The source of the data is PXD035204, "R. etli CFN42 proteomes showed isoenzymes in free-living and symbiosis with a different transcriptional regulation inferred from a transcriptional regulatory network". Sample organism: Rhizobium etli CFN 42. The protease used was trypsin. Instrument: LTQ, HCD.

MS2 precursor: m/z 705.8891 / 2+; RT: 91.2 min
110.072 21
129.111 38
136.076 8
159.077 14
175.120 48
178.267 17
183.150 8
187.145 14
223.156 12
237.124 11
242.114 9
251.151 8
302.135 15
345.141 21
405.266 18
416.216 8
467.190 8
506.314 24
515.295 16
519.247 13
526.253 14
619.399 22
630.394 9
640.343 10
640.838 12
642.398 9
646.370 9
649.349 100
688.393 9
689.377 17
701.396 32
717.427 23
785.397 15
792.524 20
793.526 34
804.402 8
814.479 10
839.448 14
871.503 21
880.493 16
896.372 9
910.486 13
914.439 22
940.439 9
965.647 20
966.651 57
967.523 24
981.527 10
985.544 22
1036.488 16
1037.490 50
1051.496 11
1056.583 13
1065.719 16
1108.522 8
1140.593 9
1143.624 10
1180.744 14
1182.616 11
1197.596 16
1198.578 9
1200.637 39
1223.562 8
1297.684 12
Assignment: IPGSANGLSVGSPVR
Assignment confidence: 0.99
Modified residues: none; Theoretical neutral mass: 1409.7627 Da; Mass error: +0.7 ppm; Explained intensity: 32%; From protein: ABC transporter protein (RHE_CH02347, Q2K7Q9); Position in protein: 44-58; Taxon: Rhizobium etli
Matched peaks: {"175.120": "y1+", "515.295": "y5+", "701.396": "y7+", "814.479": "y8+", "871.503": "y9+", "985.544": "y10+", "1056.583": "y11+", "1143.624": "y12+", "1200.637": "y13+", "1297.684": "y14+", "649.349": "y14++", "1182.616": "y13-H2O+", "640.343": "y14-H2O++", "640.838": "y14-NH3++", "183.150": "a2+", "242.114": "PGS internal"}